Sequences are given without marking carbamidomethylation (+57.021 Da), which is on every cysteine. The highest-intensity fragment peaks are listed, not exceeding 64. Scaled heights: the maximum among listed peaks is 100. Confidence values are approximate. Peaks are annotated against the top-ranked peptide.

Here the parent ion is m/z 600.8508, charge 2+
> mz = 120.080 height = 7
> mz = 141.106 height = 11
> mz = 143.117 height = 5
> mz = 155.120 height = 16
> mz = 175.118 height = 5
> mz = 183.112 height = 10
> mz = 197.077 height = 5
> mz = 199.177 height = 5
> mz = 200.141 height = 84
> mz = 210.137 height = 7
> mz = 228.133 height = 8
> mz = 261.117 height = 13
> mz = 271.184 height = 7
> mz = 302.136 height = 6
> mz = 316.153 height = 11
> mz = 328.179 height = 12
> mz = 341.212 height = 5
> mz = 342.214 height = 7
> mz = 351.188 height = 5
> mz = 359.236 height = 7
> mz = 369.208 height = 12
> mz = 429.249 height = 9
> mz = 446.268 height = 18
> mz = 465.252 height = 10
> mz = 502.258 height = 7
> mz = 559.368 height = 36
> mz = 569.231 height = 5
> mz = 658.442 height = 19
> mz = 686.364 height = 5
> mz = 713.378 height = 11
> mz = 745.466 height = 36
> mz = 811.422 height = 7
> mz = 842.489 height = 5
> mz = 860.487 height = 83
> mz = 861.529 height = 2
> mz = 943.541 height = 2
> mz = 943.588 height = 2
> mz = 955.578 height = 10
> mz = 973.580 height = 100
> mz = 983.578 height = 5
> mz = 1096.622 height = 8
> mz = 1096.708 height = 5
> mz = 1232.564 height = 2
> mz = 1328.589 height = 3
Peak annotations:
175.118 → y_1
359.236 → y_3
446.268 → y_4
745.466 → y_7
860.487 → y_8
973.580 → y_9
228.133 → b_2
341.212 → b_3
342.214 → y_3-NH3
429.249 → y_4-NH3
842.489 → y_8-H2O
200.141 → a_2
Call: NILDSVISALR
Confidence: almost certain
Alternative assignments: none in contention
Mods: none
Formula: C52H93N15O17
Calculated monoisotopic mass: 1199.6874 Da
Intensity explained: 57%
Cleavages seen: 6 of 10
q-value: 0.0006

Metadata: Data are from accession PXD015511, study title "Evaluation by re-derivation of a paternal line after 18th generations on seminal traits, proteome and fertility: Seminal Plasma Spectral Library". Biological source: Oryctolagus cuniculus. The sample: strain: paternal line R; material: seminal plasma; extract: 1D SDS-PAGE gel slices, in-gel trypsin digest. Peptides were generated by digestion with trypsin. Data were collected on TripleTOF 5600.